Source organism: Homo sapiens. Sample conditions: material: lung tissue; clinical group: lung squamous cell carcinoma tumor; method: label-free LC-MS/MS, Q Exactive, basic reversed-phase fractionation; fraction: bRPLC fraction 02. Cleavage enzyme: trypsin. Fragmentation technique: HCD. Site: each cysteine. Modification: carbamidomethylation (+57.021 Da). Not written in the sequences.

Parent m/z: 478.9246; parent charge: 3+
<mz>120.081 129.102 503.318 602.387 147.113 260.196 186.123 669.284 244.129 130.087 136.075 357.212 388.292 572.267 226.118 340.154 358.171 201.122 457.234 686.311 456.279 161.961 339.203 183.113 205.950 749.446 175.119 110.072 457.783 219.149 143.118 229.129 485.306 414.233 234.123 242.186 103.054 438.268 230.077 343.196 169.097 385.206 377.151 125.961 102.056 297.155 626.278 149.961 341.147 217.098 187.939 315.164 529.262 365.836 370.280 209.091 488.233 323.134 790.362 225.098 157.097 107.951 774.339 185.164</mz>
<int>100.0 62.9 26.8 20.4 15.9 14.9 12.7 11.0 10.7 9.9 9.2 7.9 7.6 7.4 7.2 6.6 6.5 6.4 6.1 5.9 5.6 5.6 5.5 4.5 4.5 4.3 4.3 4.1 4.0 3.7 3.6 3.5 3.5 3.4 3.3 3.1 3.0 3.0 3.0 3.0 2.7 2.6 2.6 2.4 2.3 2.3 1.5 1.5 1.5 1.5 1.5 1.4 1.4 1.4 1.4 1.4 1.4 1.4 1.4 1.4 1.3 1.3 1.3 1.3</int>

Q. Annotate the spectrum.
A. 147.113: y1, 260.196: y2, 388.292: y3, 503.318: y4, 602.387: y5, 229.129: b2, 358.171: b3, 572.267: b5, 686.311: b6, 129.102: y1-H2O, 130.087: y1-NH3, 242.186: y2-H2O, 370.280: y3-H2O, 485.306: y4-H2O, 341.147: b3-NH3, 669.284: b6-NH3, 230.077: internal DN, 244.129: internal DK, 339.203: internal KEV-H2O, 343.196: internal VDK, 357.212: internal KEV, 456.279: internal VDKL, 102.056: imm. E, 120.081: imm. F

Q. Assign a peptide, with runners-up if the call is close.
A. [Carbamyl]-GKEVDNFVDKLK (confidence 0.99)

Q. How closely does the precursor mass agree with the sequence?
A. Theory gives m/z 478.9244; the error is then +0.4 ppm.

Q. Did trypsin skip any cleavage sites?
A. 2 altogether: after K2 and K10.